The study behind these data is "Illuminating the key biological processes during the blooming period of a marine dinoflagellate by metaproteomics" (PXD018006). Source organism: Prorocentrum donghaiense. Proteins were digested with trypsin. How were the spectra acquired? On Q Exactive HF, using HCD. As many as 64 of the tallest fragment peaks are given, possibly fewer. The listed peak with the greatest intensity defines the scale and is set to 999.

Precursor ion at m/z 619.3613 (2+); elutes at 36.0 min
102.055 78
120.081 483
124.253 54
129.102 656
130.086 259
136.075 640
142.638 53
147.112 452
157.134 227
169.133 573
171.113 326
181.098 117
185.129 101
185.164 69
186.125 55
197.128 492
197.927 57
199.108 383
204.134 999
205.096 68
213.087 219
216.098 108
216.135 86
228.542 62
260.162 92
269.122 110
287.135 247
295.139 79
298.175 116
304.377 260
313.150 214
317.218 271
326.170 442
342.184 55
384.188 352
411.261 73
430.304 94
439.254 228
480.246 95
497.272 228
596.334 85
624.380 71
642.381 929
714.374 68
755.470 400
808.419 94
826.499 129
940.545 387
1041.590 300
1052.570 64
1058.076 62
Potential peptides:
1) VPTNALPDLIGK	99%
Elemental formula: C56H96N14O17
Intensity explained: 80%
Bond coverage: 9 of 11
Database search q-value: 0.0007
Measured neutral mass: 1236.708 Da
Order taken from the database: V1-P2, P7-D8
Ions assigned: y1-18 129.102 | y1-17 130.086 | y1 147.112 | int. AL-28 157.134 | a2 169.133 | int. IG 171.113 | int. PT-18 181.098 | int. AL 185.129 | y2-18 186.125 | b2 197.128 | int. PT 199.108 | y2 204.134 | int. PD 213.087 | int. TN 216.098 | int. TNA-18 269.122 | int. TNA 287.135 | int. PTN-18 295.139 | b3 298.175 | int. PTN 313.150 | y3 317.218 | int. LPD 326.170 | int. PTNA 384.188 | y4 430.304 | int. LPDL 439.254 | int. PTNAL 497.272 | b6 596.334 | y6 642.381 | y7 755.470 | b8 808.419 | y8 826.499 | y9 940.545 | y10 1041.590